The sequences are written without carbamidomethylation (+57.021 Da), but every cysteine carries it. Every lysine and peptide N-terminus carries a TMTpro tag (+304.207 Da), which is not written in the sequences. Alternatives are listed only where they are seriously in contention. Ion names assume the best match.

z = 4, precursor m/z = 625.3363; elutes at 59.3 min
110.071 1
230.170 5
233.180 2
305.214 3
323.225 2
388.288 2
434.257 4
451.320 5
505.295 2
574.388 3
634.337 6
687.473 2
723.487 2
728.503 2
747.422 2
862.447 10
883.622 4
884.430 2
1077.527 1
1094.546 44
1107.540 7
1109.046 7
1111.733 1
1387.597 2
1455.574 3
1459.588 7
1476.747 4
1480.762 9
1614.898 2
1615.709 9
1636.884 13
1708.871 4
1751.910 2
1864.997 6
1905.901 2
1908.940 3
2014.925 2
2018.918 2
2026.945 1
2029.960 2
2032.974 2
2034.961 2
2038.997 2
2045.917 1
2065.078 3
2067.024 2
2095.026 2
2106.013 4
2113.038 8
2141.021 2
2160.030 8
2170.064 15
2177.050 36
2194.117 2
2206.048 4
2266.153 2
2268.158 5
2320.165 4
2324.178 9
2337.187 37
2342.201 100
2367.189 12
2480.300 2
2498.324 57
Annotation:
305.214,tag ion
434.257,b1
451.320,y1
505.295,b2
634.337,b3
747.422,b4
862.447,b5
883.622,y2
1107.540,b7
1111.733,y4
1387.597,b9
1615.709,b11
1636.884,y8
1751.910,y9
1864.997,y10
2065.078,y12
2498.324,parent
Suggested sequence: EAELDMNEELDKK plus a sodium ion in place of a proton (+21.982 Da), site not determined
ID confidence: 40%
Next best: other (60%)
Precursor neutral mass: 2497.316 Da

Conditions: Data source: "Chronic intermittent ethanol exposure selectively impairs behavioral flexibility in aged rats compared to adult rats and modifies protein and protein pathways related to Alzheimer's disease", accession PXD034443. Sample organism: Rattus norvegicus. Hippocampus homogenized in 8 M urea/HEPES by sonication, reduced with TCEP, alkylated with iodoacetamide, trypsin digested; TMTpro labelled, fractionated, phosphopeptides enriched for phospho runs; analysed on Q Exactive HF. Sample details: material: hippocampus; time: young adult (8 weeks old at start); tmt mix: ethanol gavage and water gavage rats; fraction: 14. Digestion: trypsin. Instrument for these spectra: Q Exactive HF.